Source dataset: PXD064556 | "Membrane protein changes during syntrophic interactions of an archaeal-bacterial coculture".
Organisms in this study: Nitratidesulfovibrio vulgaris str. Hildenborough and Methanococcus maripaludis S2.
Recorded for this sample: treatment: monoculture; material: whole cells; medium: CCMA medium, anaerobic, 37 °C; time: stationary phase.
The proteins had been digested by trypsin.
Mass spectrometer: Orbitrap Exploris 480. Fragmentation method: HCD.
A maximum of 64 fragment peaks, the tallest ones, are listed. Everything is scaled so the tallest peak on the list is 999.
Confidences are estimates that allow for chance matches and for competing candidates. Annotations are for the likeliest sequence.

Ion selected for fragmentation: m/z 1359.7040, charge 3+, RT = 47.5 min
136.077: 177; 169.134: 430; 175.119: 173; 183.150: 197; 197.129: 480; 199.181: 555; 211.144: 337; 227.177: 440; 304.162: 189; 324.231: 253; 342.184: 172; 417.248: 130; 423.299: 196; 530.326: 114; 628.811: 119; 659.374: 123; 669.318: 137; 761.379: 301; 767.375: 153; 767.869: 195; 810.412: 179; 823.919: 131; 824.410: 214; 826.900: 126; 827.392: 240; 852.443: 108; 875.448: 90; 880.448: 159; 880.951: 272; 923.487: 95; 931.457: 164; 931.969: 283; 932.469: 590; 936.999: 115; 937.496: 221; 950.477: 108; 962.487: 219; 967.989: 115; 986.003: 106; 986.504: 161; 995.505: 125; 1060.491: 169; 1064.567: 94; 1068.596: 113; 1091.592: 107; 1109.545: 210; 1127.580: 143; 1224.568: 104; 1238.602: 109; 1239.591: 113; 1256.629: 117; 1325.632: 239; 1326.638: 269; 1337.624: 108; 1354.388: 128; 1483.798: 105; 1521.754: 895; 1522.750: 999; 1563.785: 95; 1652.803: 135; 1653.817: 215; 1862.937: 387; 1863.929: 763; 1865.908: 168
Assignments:
- 175.119: y1 +R
- 304.162: y2 +E
- 417.248: y3 +I
- 530.326: y4 +L
- 659.374: y5 +E
- 875.448: y7 +SE
- 962.487: y8 +S
- 1109.545: y9 +F
- 1238.602: y10 +E
- 1325.632: y11 +S
- 1521.754: y13 +PV
- 761.379: y13(2+)
- 1652.803: y14 +M
- 826.900: y14(2+)
- 1862.937: y16 +PI
- 931.969: y16(2+)
- 227.177: b2 +II
- 324.231: b3 +P
- 423.299: b4 +V
- 880.448: b17(2+)
- 936.999: b18(2+) +L
- 199.181: a2
- 342.184: internal PIM
- 136.077: Y immonium
- 880.951: b17(2+) 13C
- 932.469: y16(2+) 13C
- 937.496: b18(2+) 13C
- 1326.638: y11 13C
- 1522.750: y13 13C
- 1653.817: y14 13C
- 1863.929: y16 13C
Match: IIPVPGKDVGDYVEYGGLLGTAPIMPVSEFSSEELIER (99%)
Modified residues: none
Formula: C185H290N42O59S
Calculated monoisotopic mass: 4076.0704 Da
Intensity explained: 63%
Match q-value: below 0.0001
From protein: UPF0210 protein MMP1427 (MMP1427, Q6LXC5)
Taxon: Methanococcus maripaludis
Order not fixed by the main ion series: P5-G17, L19-A22, P23-I24, P26-V27, S32-E33